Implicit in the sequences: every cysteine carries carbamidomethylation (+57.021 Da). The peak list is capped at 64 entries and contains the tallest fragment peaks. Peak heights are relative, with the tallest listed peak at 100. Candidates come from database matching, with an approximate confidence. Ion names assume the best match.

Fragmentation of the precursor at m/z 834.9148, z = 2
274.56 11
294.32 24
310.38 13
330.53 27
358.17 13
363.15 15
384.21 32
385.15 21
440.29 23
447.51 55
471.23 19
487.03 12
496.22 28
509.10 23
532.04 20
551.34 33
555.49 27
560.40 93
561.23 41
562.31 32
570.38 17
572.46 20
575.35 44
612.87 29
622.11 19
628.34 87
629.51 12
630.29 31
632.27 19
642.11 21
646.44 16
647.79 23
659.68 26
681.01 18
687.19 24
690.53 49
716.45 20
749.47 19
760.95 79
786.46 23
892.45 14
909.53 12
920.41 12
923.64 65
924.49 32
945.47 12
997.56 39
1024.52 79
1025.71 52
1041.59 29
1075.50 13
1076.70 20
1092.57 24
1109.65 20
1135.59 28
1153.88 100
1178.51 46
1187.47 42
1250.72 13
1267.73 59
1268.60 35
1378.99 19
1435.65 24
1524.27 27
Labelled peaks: 1153.88 y10, 560.40 y5, 628.34 b5-NH3, 1024.52 y9, 923.64 y8, 1267.73 y11, 447.51 y4, 1025.71 y9 isotope, 561.23 y5 isotope, 1268.60 y11 isotope, 924.49 y8 isotope, 384.21 b3-H2O, 659.68 y6, 1092.57 b9-NH3, 1109.65 b9, 892.45 b7-NH3, 1250.72 y11-NH3, 629.51 b5-NH3 isotope, 909.53 b7
Shortlist:
- CLQNETYTVLTQAK (prob. 0.99)
Mass error: -2.3 ppm; Bonds covered: 8 of 13; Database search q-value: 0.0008; Observed mass: 1667.815 Da; Residues whose order the peaks leave open: C1-Q3, T11-K14

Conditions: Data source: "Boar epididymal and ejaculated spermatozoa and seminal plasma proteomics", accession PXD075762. Organism: Sus scrofa domesticus. Conditions of this sample: strain: Pietrain; material: epididymal spermatozoa; health: mature fertile; fraction: gel band 20; extract: SDS extraction, SDS-PAGE in-gel tryptic digest. The protein sample was treated with trypsin for digestion. Data were collected with CID fragmentation on LTQ Orbitrap Velos. Fragments were measured at unit resolution, so match them within 0.5 m/z.